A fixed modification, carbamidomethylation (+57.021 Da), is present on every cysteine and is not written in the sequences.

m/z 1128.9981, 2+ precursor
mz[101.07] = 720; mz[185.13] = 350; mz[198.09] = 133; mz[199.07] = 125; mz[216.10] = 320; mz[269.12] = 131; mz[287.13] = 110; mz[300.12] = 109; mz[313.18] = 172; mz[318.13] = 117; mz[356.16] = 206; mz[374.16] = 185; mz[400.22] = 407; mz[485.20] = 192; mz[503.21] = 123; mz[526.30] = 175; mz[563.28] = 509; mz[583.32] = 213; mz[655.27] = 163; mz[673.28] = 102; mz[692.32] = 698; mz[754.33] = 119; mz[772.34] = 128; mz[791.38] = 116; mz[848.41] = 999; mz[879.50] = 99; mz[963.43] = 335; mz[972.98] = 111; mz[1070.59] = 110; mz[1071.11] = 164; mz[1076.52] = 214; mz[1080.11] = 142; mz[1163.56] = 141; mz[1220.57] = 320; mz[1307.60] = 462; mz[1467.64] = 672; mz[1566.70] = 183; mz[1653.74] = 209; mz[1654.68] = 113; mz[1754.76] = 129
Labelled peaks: 101.07: imm. Q; 185.13: y1; 198.09: SQ-H2O internal; 216.10: SQ internal; 269.12: b3-H2O; 287.13: b3; 300.12: SET-H2O internal; 313.18: y2; 318.13: SET internal; 356.16: b4-H2O; 374.16: b4; 400.22: y3; 485.20: b5-H2O; 503.21: b5; 563.28: y4; 673.28: b7-H2O; 692.32: y5; 772.34: b8-H2O; 791.38: y6; 848.41: y7; 963.43: y8; 1076.52: y9; 1163.56: y10; 1220.57: y11; 1307.60: y12; 1467.64: y13; 1566.70: y14; 1653.74: y15; 1754.76: y16
Best candidate: ASQSETSVCSGSLDGVEYSQR[+10.0083] (prob. 0.99)
Mods: a heavy SILAC label on R21
Formula: C83[13C]6H143N23[15N]4O39S
Mass error: -1.0 ppm
Neutral mass: 2255.982 Da
Residues whose order the peaks leave open: A1-Q3

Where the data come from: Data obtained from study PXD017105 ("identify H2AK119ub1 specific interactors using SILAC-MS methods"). This sample is of Homo sapiens origin. Conditions of this sample: strain: HEK293T; material: nuclear extract pull-down; extract: mononucleosome pull-down, in-gel digest; bait: H2AK119ub1 mononucleosome and unmodified H2A mononucleosome mixed. Digestion: trypsin. Fragment spectra were generated by HCD and measured on Q Exactive.